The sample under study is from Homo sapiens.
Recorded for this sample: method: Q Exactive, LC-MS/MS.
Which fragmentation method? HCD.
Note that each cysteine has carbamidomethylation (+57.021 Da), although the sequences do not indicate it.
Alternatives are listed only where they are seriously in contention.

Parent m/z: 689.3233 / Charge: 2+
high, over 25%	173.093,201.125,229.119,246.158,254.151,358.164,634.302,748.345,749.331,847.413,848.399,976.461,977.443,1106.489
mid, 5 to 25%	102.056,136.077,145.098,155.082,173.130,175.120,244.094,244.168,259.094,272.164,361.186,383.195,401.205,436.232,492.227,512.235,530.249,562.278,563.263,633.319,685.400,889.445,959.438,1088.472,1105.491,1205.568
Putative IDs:
- ATVEEVDAAMN(+0.98)AR, 99%
Elemental formula: C55H92N16O23S; Precursor mass error: +5.7 ppm; Matched intensity: 80%; Backbone bonds with an ion: 11 of 12; Measured neutral mass: 1376.632 Da; Stretches of unproven order: A1-T2
What each peak is: y7 at 749.331, y10 at 1106.489, b3-H2O at 254.151, y8 at 848.399, y9 at 977.443, y2 at 246.158, y6 at 634.302, int. VE at 229.119, int. TV at 201.125, b2 at 173.093, int. VEE at 358.164, y1 at 175.120, y5 at 563.263, b2-H2O at 155.082, b5 at 530.249, int. EE at 259.094, y10-H2O at 1088.472, b4 at 401.205, y4 at 492.227, a3 at 244.168, a2 at 145.098, b5-H2O at 512.235, int. TV-CO at 173.130, b4-H2O at 383.195, immonium E at 102.056, y3 at 361.186, y9-H2O at 959.438, b3 at 272.164